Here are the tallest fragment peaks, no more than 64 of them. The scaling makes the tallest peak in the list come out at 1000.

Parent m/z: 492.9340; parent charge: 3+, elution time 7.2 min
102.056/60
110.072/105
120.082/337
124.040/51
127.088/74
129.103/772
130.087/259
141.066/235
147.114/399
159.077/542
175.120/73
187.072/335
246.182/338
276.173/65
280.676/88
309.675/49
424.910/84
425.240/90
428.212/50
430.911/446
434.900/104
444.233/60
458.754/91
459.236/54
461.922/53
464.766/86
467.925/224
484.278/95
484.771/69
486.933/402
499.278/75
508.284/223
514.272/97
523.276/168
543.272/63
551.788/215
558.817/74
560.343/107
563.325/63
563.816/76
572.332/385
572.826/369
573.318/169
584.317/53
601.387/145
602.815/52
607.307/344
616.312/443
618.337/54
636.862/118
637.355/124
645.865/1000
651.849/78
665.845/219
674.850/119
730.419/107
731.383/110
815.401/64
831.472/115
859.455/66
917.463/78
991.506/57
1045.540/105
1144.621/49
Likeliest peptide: GEFKRPSDGKEVK
Match confidence: confident, 99%
PTMs: none
Theoretical neutral mass: 1475.7732 Da
Error: +4.7 ppm
Share of listed intensity explained: 68%
Bond coverage: 8 of 12
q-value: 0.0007
Precursor neutral mass: 1475.780 Da
Stretches of unproven order: G1-E2, P6-D8, G9-K10
Assigned peaks: {"Imm-E": 102.056, "Imm-F": 120.082, "y(1)-18": 129.103, "y(1)-17": 130.087, "y(1)": 147.114, "a(2)": 159.077, "b(2)": 187.072, "y(2)": 246.182, "internal FK": 276.173, "y(5)^2": 280.676, "b(5)^2": 309.675, "y(11)^3": 430.911, "b(8)^2": 459.236, "precursor-18^3": 486.933, "y(9)-18^2": 499.278, "y(9)^2": 508.284, "b(10)-17^2": 543.272, "b(10)^2": 551.788, "y(5)": 560.343, "y(10)-18^2": 563.325, "y(10)-17^2": 563.816, "y(10)^2": 572.332, "b(11)-18^2": 607.307, "b(11)^2": 616.312, "b(5)": 618.337, "y(11)-18^2": 636.862, "y(11)-17^2": 637.355, "y(11)^2": 645.865, "b(12)^2": 665.845, "y(8)": 859.455}

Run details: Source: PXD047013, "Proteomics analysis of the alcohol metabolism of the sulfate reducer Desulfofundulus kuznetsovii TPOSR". The analysed material came from Desulfofundulus sp. TPOSR. Sample details: strain: TPOSR (DSM 110707); genome: GCF_011393055.1; material: cells; treatment: methanol (20 mM) as electron donor; time: mid-exponential phase. Proteins were digested with trypsin. Spectra were recorded on Orbitrap Exploris 480 using HCD fragmentation.